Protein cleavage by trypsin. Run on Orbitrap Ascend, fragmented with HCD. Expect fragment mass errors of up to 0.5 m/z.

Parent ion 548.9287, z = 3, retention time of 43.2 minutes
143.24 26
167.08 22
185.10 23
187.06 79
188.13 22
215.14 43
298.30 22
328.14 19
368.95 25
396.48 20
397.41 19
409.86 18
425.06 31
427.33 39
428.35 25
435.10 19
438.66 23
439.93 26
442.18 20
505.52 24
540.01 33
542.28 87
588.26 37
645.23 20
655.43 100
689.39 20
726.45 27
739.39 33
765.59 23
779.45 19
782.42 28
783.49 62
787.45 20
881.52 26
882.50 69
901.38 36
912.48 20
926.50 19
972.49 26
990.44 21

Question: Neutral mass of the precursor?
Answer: By the relation M = (m/z − 1.00728) × 3, M is 1643.764 Da.

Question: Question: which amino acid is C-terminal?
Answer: Arginine, written R.

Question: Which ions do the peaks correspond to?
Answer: y(1) at 185.10; y(2) at 298.30; y(3) at 427.33; y(4) at 542.28; y(5) at 655.43; y(5)²⁺ at 328.14; y(6) at 726.45; y(13)²⁺ at 779.45; b(4) at 425.06; b(5) at 588.26; b(6) at 689.39; b(7)²⁺ at 409.86; b(9) at 990.44; y(1)-H2O at 167.08; b(8)-H2O at 901.38

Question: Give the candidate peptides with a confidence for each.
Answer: SAEHYTETALDEIR[Label:13C(6)15N(4)], probability 99%

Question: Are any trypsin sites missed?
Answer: None were missed.

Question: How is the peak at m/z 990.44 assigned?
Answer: mz=990.44; ion=b(9); description=the first 9 residues (SAEHYTETA), charge 1+

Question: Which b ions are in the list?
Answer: b4, b5, b6, b7 and b9.